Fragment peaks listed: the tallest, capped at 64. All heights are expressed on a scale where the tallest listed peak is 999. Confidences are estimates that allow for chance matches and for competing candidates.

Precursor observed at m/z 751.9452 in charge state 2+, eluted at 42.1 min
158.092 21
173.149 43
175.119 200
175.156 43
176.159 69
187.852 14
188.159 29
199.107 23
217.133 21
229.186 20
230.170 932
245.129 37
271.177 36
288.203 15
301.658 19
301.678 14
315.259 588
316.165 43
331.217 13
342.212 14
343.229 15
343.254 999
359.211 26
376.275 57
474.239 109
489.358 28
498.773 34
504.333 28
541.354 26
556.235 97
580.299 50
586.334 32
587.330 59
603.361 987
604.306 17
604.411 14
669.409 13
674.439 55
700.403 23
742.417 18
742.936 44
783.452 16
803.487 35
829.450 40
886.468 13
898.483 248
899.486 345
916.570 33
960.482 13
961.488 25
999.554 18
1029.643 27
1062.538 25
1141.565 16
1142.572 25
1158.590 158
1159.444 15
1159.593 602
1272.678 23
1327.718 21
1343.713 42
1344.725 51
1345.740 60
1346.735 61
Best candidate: (tmt)-EDILEGLQK(tmt)
How sure: 90%
Close rivals: nothing close
PTMs: a TMT 6/10/11-plex tag on the N-terminus and a TMT 6/10/11-plex tag on K9 | Chemical formula: C61[13C]8H117N13[15N]2O21 | Precursor mass error: +0.1 ppm | Intensity explained: 22% | Bond coverage: 8 of 8 | Source protein: Beta sliding clamp (DQK91_03980, A0A6P1ZNG6) | Residues: 8-16 | Organism: Oceanidesulfovibrio marinus | Measured neutral mass: 1501.876 Da
Peaks accounted for: 230.170 (intact tag); 474.239 (b2); 587.330 (b3); 376.275 (y1); 674.439 (y4); 742.936 (prec-H2O²⁺); 829.450 (b5); 803.487 (y5); 916.570 (y6); 504.333 (y2); 1029.643 (y7); 359.211 (b1); 700.403 (b4); 999.554 (b7); 886.468 (b6); 331.217 (a1)
Probable co-eluting peptide: (tmt)-IPTGANDPFALR [z=2] - 175.119 (y1); 288.203 (y2); 541.354 (b3); 603.361 (y5); 669.409 (b5); 783.452 (b6); 898.483 (b7); 960.482 (y9); 1158.590 (y11)

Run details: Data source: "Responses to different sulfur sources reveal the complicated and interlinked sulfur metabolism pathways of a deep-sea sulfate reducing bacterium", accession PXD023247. Origin (species): Oceanidesulfovibrio marinus. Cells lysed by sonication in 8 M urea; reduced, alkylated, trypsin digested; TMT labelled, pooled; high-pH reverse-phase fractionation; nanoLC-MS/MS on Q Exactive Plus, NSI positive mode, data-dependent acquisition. For digestion, trypsin was used. Instrument: Q Exactive Plus; fragmentation: HCD.